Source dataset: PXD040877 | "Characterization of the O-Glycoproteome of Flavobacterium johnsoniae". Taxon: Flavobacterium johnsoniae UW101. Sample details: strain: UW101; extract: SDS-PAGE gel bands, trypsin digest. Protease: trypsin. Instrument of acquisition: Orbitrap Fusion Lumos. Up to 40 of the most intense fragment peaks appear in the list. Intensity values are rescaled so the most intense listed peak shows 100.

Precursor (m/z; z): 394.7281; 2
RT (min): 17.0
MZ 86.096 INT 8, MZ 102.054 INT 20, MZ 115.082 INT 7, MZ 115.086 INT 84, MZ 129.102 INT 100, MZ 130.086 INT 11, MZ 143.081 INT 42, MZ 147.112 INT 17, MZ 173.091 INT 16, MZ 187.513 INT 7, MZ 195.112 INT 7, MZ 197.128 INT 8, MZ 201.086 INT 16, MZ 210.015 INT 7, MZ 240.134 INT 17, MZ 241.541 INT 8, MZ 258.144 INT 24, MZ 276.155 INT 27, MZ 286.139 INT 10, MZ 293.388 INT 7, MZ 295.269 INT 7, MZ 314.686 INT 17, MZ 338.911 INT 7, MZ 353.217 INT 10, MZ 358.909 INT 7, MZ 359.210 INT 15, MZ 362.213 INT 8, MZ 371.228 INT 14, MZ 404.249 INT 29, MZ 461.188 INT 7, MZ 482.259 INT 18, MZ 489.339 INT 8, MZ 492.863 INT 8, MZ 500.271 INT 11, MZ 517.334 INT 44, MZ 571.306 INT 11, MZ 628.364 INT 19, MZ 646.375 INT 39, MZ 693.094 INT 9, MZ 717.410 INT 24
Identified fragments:
* 129.10 = y1-H2O
* 115.09 = a2
* 517.33 = y4
* 143.08 = b2
* 646.38 = y5
* 404.25 = y3
* 276.16 = y2
* 717.41 = y6
* 258.14 = y2-H2O
* 102.05 = imm E
* 628.36 = y5-H2O
* 147.11 = y1
* 314.69 = y5-H2O++
* 201.09 = internal AE
* 173.09 = internal AE-CO
* 359.21 = y6++
* 371.23 = internal EIK
* 500.27 = internal EIKE
* 130.09 = y1-NH3
* 353.22 = internal EIK-H2O
* 86.10 = imm L/I
Rank 1: AAEIKEK, near certain, 99%
PTMs: none | Elemental formula: C34H61N9O12 | Theoretical neutral mass: 787.4440 Da | Intensity explained: 78% | Cleavages seen: 6 of 6 | From protein: SusC-like TonB-dependent receptor (Fjoh_0736, A5FLZ8) | Location: 132-138 | Protein's organism: Flavobacterium johnsoniae | Precursor neutral mass: 787.442 Da | Order not fixed by the main ion series: none